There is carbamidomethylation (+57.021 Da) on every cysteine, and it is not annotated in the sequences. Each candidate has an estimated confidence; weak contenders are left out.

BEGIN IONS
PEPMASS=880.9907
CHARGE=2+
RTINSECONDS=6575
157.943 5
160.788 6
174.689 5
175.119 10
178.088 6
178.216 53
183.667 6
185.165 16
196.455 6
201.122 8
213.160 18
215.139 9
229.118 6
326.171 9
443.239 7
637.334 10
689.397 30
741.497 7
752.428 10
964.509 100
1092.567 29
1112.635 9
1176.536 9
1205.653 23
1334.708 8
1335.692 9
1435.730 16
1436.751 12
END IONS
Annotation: 175.119 [y1 +R]; 752.428 [y6]; 964.509 [y8 +PD]; 1092.567 [y9 +Q]; 1205.653 [y10 +L]; 1435.730 [y12 +TE]; 213.160 [b2 +VL]; 185.165 [a2]; 215.139 [LT internal]
Interpretation: VLLTELQPDTTYIVR, 0.99
Mods: none
Formula: C80H133N19O25
Calculated monoisotopic mass: 1759.9720 Da
Share of listed intensity explained: 52%
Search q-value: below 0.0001
From protein: Ephrin type-A receptor 1 (EPHA1, P21709)
Location: 501-515
Neutral mass: 1759.967 Da
Residues the ladder does not order: V1-L2, T4-E5, P8-D9, T10-V14

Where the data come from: Organism of origin: Homo sapiens. Recorded for this sample: material: retinal pigment epithelium, organelle-enriched fraction; clinical group: early AMD (Minnesota Grading System stage 2). Enzymatic digestion was performed using trypsin. The mass spectrometer was Orbitrap Fusion Lumos.